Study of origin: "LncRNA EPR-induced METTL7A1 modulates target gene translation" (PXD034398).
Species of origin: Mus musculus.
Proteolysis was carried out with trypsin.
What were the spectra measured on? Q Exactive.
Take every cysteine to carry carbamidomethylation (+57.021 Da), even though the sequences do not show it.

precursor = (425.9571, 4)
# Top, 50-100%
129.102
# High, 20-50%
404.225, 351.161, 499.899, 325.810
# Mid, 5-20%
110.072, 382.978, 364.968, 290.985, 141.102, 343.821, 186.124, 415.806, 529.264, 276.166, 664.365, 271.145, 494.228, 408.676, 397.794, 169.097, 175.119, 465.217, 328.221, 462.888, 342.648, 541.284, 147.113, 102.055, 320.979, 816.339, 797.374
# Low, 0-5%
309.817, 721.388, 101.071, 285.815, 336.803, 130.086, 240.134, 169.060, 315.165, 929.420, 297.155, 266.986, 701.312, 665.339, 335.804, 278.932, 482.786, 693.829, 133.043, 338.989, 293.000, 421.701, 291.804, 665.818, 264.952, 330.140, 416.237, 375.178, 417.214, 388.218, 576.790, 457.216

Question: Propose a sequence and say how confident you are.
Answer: GKEGSGQKLDCHQTR
Confidence: near certain, 99%

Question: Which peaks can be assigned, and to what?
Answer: 175.119 = y1 +R, 276.166 = y2 +T, 404.225 = y3 +Q, 541.284 = y4 +H, 271.145 = y4 2+, 701.312 = y5 +C, 351.161 = y5 2+, 816.339 = y6 +D, 408.676 = y6 2+, 929.420 = y7 +L, 465.217 = y7 2+, 529.264 = y8 2+ +K, 693.829 = y12 2+, 462.888 = y12 3+, 186.124 = b2 +GK, 315.165 = b3 +E, 342.648 = y5-NH3 2+, 169.097 = b2-NH3, 297.155 = b3-H2O, 421.701 = prec-NH3 4+, 330.140 = int. GSGQ, 101.071 = imm. Q, 102.055 = imm. E, 110.072 = imm. H, 133.043 = imm. C(cam)

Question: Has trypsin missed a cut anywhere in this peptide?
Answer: n = 2; after K2 and K8.

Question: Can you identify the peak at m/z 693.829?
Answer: The peak at m/z 693.829 is y12 2+: the last 12 residues (GSGQKLDCHQTR), charge 2+.